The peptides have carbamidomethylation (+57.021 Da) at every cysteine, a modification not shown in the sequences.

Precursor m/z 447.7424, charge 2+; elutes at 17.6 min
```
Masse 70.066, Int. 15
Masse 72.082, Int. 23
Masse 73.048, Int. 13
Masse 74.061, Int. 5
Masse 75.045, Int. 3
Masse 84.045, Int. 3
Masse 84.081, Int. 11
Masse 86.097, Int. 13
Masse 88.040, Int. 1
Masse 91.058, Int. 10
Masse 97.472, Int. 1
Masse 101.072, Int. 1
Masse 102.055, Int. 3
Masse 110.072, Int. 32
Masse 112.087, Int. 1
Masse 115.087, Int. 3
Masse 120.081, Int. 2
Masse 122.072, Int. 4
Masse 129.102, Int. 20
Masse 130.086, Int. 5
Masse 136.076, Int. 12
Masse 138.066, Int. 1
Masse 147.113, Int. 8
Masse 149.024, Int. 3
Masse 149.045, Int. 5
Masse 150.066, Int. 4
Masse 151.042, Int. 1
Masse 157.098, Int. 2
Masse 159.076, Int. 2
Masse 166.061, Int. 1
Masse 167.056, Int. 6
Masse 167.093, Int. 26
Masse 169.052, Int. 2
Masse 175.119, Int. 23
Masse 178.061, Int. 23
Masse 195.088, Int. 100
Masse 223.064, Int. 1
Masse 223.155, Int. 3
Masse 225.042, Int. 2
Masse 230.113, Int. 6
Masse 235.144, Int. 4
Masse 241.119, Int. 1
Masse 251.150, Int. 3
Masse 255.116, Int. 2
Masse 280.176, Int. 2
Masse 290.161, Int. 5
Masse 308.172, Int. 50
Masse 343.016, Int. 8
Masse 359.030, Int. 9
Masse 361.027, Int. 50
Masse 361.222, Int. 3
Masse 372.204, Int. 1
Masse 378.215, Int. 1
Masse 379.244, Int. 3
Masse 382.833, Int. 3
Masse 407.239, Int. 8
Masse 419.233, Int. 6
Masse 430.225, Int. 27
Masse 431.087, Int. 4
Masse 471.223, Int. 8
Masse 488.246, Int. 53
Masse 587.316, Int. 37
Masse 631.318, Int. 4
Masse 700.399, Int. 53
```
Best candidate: GHLVPSER
Conf.: very high, 99%
Formula: C38H63N13O12; Share of listed intensity explained: 63%; Bonds covered: 5 of 7; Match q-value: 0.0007
Assignments: 195.088 [b2]; 700.399 [y6]; 488.246 [y4]; 308.172 [b3]; 587.316 [y5]; 110.072 [imm(H)]; 167.093 [a2]; 72.082 [imm(V)]; 175.119 [y1]; 70.066 [imm(P)]; 86.097 [imm(L/I)]; 407.239 [b4]; 471.223 [y4-NH3]; 419.233 [y7 2+]; 290.161 [b3-H2O]; 84.045 [imm(E-H2O)]; 102.055 [imm(E)]; 223.155 [int(HL-CO)]; 251.150 [int(HL)]; 379.244 [a4]; 280.176 [a3]; 112.087 [imm(R-NH3)]

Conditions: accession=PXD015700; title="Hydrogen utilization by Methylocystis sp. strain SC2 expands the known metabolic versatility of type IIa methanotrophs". The sample derives from Methylocystis hydrogenophila. Sample conditions: strain: SC2; material: cells. Proteolytic enzyme: trypsin. MS instrument: Q Exactive.